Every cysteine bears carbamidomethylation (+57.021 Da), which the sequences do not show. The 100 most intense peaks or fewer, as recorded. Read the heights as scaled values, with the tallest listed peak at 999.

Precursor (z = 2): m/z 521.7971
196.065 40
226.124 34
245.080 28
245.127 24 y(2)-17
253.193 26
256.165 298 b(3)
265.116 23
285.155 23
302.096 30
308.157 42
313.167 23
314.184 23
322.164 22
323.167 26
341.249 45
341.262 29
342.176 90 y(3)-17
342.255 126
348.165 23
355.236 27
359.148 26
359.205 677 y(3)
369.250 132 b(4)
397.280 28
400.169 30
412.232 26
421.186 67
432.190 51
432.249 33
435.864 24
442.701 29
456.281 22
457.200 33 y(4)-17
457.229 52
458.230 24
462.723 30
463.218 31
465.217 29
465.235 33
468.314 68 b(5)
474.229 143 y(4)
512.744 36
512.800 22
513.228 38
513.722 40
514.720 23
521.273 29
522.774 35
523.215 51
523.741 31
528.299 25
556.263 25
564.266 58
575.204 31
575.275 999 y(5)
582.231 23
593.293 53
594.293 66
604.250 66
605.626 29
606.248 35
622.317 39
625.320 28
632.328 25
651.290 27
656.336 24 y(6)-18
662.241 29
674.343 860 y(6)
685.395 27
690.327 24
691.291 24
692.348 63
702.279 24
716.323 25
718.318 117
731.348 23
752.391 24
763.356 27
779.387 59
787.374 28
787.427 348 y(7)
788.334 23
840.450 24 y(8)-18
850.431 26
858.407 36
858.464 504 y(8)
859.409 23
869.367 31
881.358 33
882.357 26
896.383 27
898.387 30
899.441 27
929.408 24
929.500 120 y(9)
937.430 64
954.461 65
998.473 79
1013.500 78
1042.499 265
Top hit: LAALVTDPSR
How sure: 99%
Modifications: none; Elemental formula: C45H79N13O15; Precursor error: -2.1 ppm; Explained intensity: 57%; Bonds covered: 7 of 9; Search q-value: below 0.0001; Protein match: Uncharacterized protein (Amuc_1272, B2URL2); Position in protein: 17-26; Protein's organism: Akkermansia muciniphila; Measured neutral mass: 1041.580 Da

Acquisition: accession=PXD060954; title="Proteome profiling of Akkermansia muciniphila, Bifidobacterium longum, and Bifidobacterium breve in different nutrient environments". Source organism: Akkermansia muciniphila ATCC BAA-835. Sample conditions: strain: ATCC BAA-835; treatment: monoculture; medium: BHI base medium; material: cell pellet; time: 24 h. The digesting enzyme was trypsin. MS/MS acquired on timsTOF Pro.